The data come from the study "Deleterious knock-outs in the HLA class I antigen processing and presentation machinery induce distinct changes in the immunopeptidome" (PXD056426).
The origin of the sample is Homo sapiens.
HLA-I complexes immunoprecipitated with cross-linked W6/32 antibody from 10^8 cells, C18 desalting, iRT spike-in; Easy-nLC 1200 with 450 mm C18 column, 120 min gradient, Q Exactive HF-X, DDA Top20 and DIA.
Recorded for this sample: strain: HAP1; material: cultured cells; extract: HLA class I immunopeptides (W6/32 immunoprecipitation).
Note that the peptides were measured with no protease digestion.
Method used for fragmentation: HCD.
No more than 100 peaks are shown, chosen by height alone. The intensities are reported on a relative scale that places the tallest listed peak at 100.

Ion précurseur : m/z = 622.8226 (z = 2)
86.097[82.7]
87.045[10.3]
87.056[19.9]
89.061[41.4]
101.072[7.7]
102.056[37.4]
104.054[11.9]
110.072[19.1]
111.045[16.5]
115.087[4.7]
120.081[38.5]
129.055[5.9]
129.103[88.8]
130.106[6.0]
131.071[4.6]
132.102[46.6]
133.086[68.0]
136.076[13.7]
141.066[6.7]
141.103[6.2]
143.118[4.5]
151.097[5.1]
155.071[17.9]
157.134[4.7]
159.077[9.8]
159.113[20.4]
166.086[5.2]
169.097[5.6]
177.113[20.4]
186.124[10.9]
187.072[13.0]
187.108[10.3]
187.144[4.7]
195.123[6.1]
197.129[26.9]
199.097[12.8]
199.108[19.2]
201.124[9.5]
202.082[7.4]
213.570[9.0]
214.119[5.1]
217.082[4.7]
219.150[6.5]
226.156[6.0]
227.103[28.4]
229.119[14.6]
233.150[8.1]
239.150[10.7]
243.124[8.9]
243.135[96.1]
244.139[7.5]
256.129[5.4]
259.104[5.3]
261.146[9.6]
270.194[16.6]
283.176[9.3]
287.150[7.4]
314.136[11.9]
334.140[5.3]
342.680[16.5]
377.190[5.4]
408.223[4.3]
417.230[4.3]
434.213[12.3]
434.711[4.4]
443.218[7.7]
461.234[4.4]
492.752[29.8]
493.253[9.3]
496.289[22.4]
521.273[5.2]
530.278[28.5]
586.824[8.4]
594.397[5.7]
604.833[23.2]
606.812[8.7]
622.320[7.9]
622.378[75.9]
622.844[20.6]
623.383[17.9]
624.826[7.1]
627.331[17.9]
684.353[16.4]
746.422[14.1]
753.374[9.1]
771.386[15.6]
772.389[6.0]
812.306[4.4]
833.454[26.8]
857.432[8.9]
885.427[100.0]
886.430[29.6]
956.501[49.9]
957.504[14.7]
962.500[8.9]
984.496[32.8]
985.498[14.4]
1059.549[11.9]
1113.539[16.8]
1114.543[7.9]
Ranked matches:
1. RLPEMGSNVEL | firm
Elemental formula: C52H89N15O18S
Theoretical neutral mass: 1243.6231 Da
Explained intensity: 44%
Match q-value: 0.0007
From protein: Transformation/transcription domain-associated protein (TRRAP, Q9Y4A5)
Precursor neutral mass: 1243.631 Da
Order taken from the database: R1-L2, P3-E4
Identified fragments: 86.097: immonium L/I; 87.056: immonium N; 102.056: immonium E; 104.054: immonium M; 132.102: y1; 243.135: y2-H2O; 244.139: y2-H2O isotope; 259.104: internal GSN; 261.146: y2; 270.194: b2; 342.680: b6²⁺; 377.190: b7-H2O²⁺; 434.213: b8-H2O²⁺; 434.711: b8-H2O²⁺ isotope; 443.218: b8²⁺; 492.752: b9²⁺; 493.253: b9²⁺ isotope; 496.289: b4; 627.331: b5; 684.353: b6; 753.374: b7-H2O; 771.386: b7; 772.389: b7 isotope; 857.432: a8; 885.427: b8; 886.430: b8 isotope; 956.501: a9; 957.504: a9 isotope; 984.496: b9; 985.498: b9 isotope; 1113.539: b10; 1114.543: b10 isotope